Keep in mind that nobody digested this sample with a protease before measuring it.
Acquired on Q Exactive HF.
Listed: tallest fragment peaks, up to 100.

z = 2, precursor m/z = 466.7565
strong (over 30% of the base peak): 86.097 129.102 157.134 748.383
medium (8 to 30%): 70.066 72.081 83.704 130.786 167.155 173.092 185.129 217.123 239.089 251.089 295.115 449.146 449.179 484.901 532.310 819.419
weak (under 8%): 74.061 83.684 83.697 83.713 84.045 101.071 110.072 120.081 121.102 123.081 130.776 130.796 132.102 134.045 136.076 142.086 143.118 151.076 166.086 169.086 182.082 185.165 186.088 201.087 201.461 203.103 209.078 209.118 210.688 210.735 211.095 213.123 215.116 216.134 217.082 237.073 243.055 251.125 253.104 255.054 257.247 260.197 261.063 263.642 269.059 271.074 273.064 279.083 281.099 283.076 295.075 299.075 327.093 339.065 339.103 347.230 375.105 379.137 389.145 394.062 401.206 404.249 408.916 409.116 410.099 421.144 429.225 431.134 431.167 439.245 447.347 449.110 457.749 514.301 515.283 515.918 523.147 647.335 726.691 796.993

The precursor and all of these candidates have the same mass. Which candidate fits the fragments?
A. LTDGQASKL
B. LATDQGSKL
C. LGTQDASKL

Answer: B
For the b and y ions, the match counts are 5 for A, 10 for B and 5 for C.

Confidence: 99%
Fragment ions:
132.10: y1 +L
260.20: y2 +K
347.23: y3 +S
404.25: y4 +G
532.31: y5 +Q
647.34: y6 +D
748.38: y7 +T
819.42: y8 +A
185.13: b2 +LA
401.21: b4 +TD
514.30: y5-18
515.28: y5-17
157.13: a2
457.75: precursor-18^2
74.06: imm. T
84.05: imm. Q-17
86.10: imm. L/I
101.07: imm. Q